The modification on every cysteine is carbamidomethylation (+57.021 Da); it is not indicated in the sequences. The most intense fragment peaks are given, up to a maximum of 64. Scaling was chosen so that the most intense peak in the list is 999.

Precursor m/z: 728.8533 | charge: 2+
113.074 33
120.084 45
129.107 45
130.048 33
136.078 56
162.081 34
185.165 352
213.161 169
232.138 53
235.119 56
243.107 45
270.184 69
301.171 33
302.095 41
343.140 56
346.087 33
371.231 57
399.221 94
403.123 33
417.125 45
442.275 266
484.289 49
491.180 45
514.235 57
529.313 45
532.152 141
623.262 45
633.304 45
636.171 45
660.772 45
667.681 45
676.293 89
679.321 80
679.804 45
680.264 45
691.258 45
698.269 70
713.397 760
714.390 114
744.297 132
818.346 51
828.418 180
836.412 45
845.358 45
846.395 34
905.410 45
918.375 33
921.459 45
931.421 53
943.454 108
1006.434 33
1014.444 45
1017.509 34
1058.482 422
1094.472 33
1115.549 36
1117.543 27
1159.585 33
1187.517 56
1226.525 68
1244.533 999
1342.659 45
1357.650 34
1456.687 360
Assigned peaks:
232.138	y2
442.275	y4
529.313	y5
713.397	y7
828.418	y8
943.454	y9
1058.482	y10
1187.517	y11
1244.533	y12
1357.650	y13
679.321	y13++
213.161	b2
270.184	b3
399.221	b4
744.297	b7
1226.525	y12-H2O
1094.472	b11-H2O
185.165	a2
371.231	a4
1456.687	precursor
346.087	int(DDD)
417.125	int(GEDD)
Rank 1: VLGEDDDPSSPIGR (confidence 0.99)
PTMs: none
Molecular formula: C60H97N17O25
Calculated monoisotopic mass: 1455.6842 Da
Precursor error: +5.4 ppm
Organism: Cucumis melo
Measured neutral mass: 1455.692 Da
Stretches of unproven order: P8-S9, P11-I12, G13-R14

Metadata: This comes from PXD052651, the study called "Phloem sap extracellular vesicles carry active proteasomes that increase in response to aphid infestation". Sample source (organism): Cucumis melo var. momordica. Recorded for this sample: material: phloem sap extracellular vesicles. Proteins were proteolysed with trypsin. Source instrument: TripleTOF 5600.